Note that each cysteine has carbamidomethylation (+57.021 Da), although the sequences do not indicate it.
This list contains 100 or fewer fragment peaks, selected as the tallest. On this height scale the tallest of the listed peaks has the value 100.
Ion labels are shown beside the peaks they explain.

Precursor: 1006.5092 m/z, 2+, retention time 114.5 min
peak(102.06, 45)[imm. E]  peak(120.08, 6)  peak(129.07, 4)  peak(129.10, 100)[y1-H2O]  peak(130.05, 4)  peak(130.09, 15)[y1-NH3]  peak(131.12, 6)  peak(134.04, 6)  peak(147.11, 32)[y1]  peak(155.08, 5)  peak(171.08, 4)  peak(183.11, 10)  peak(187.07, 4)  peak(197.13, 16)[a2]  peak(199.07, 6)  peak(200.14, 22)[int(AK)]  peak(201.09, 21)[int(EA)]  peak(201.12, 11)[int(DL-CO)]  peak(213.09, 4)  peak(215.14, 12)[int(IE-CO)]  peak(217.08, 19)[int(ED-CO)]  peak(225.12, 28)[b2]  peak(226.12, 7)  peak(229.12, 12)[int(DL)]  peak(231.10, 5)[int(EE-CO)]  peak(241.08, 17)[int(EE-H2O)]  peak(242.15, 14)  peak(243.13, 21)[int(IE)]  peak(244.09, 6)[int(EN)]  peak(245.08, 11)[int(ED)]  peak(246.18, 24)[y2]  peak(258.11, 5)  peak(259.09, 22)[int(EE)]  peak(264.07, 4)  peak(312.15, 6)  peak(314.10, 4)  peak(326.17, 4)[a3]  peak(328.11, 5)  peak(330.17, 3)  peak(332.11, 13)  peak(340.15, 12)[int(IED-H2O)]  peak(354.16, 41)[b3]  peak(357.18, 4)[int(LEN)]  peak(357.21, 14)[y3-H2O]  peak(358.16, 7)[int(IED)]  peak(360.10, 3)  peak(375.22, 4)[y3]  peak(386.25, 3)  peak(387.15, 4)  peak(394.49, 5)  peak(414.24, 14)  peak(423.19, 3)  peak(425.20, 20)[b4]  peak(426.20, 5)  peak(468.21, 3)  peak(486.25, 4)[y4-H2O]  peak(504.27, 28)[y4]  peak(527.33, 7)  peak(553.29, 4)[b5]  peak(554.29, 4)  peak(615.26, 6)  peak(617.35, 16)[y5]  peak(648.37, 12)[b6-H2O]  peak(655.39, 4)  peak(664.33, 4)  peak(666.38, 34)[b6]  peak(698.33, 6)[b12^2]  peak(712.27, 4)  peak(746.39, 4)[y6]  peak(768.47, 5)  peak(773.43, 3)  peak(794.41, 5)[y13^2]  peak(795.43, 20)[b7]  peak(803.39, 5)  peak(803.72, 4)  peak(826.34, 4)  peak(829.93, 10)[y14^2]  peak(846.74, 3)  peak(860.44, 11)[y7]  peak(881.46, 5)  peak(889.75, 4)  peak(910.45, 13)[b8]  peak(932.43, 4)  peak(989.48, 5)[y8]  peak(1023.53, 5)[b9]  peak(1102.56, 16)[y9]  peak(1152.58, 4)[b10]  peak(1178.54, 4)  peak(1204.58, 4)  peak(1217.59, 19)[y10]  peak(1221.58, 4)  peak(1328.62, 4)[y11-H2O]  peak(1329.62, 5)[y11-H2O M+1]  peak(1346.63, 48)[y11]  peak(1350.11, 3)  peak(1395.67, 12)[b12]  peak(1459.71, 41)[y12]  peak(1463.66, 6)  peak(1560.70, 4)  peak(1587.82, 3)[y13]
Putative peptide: (-17.03)-QIEAKIEDLENEIEEVK (confidence 99%)
Calculated monoisotopic mass: 2010.9997 Da | Error: +2.0 ppm | Measured neutral mass: 2011.004 Da | Order not fixed by the main ion series: Q1-I2

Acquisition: Sample source (organism): Homo sapiens. The sample: material: T lymphocyte nuclei; extract: TiO2 phosphopeptide enrichment; silac mix: resting vs IL-2 stimulated 5 min. The sample was digested using trypsin. Which fragmentation method? HCD.